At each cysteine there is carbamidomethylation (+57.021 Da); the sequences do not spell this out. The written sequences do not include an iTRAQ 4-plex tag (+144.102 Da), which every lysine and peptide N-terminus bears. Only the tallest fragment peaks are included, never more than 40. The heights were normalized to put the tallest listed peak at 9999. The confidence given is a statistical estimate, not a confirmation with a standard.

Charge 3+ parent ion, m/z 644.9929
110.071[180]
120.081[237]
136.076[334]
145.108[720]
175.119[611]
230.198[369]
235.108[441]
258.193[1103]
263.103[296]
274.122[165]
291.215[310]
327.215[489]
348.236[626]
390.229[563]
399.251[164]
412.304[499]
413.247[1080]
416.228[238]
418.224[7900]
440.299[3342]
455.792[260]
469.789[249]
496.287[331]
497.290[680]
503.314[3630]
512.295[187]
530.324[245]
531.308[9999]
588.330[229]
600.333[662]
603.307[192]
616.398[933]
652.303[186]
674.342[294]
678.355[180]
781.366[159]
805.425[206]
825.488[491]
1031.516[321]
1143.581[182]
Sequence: AVGACAVEPESMAIIDR
Match confidence: 0.90
Mass error: +0.1 ppm
Explained intensity: 6%
Bonds covered: 6 of 16
Protein's organism: Mus musculus
Measured neutral mass: 1931.957 Da
Assignments: 175.119 (y1 +R); 805.425 (y7); 1031.516 (y9 +PE); 781.366 (y14^2); 603.307 (b5); 674.342 (b6 +A); 145.108 (cleaved tag)

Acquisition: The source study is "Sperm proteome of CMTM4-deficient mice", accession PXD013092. The analysed material came from Mus musculus. Experimental condition: material: sperm; itraq mix: Cmtm4 knockout and wild type. Cleavage enzyme: trypsin. Acquisition was done on Q Exactive.